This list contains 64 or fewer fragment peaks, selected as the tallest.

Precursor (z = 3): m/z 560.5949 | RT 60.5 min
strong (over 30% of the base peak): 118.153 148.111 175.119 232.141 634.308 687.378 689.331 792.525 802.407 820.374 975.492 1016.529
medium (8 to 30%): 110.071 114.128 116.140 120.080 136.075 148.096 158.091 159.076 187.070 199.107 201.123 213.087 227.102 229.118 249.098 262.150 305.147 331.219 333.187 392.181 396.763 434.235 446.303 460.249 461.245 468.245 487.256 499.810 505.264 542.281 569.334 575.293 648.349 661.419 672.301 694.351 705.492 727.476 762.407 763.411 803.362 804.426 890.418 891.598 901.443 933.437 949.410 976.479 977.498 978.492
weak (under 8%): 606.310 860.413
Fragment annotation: {"y1 +R": 175.12, "y2 +S": 262.15, "y3 +A": 333.19, "y4 +Q": 461.25, "y5 +N": 575.29, "y6 +N": 689.33, "y7 +M": 820.37, "y8 +E": 949.41, "b2 +(+28.03)-FE": 305.15, "b3 +S": 392.18, "b4 +L": 505.26, "b5 +E": 634.31, "y1-NH3": 158.09, "y6-NH3": 672.30, "b4-H2O": 487.26, "a1": 148.11, "a5": 606.31, "imm F": 120.08}
Best hit: (+28.03)-FESLEPEMNNQASR, probable, 90%
Modifications: dimethylation on the N-terminus; Calculated mass: 1678.7621 Da; Precursor mass error: +0.5 ppm; Protein match: Spectrin beta chain, non-erythrocytic 1 (Sptbn1, Q62261); Location: 891-904; Organism: Mus musculus; Precursor neutral mass: 1678.763 Da

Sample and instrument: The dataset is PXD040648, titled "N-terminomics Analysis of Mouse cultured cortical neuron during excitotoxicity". Species sampled: Mus musculus. Sample details: strain: C57BL/6; material: primary cortical neurons (embryonic, 7 days in vitro); medium: neurobasal medium with B27; extract: N-terminal peptide enrichment (TAILS); fraction: fraction 1. The enzyme used for digestion was trypsin. Instrument used: LTQ Orbitrap. Fragmentation used: HCD.